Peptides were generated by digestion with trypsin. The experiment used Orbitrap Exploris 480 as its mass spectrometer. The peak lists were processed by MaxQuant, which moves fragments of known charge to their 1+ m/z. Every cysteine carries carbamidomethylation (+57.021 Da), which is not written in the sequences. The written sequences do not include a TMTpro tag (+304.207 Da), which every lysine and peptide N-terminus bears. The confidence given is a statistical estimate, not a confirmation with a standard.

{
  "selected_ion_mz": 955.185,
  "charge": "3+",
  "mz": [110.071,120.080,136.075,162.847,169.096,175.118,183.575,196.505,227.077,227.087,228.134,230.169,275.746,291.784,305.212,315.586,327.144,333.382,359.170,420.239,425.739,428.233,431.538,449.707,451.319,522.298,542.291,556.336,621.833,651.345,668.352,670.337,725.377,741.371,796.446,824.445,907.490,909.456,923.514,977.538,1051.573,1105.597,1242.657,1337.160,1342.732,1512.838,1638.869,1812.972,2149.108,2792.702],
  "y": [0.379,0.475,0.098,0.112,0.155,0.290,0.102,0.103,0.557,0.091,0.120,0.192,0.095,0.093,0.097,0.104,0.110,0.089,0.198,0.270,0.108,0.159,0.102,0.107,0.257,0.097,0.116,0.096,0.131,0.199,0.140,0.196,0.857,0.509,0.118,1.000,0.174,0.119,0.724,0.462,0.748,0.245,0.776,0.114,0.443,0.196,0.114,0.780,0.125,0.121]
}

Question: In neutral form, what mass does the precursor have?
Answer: The calculation (m/z − 1.00728) × 3 returns 2862.533 Da.

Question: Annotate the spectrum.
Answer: 110.071 [imm H], 120.080 [imm F], 136.075 [imm Y], 175.118 [y1], 228.134 [int VQ], 305.212 [tag ion], 359.170 [int PGFG], 420.239 [b1], 522.298 [y4], 621.833 [y10^2], 651.345 [y5], 668.352 [b3], 725.377 [b4], 796.446 [a5], 824.445 [b5], 923.514 [b6], 977.538 [y8], 1051.573 [b7], 1105.597 [y9], 1242.657 [y10], 1812.972 [y16]

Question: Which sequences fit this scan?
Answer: DTFGVVQPGFGIVHQVNLEYLAR
Estimated confidence: almost certain, 99%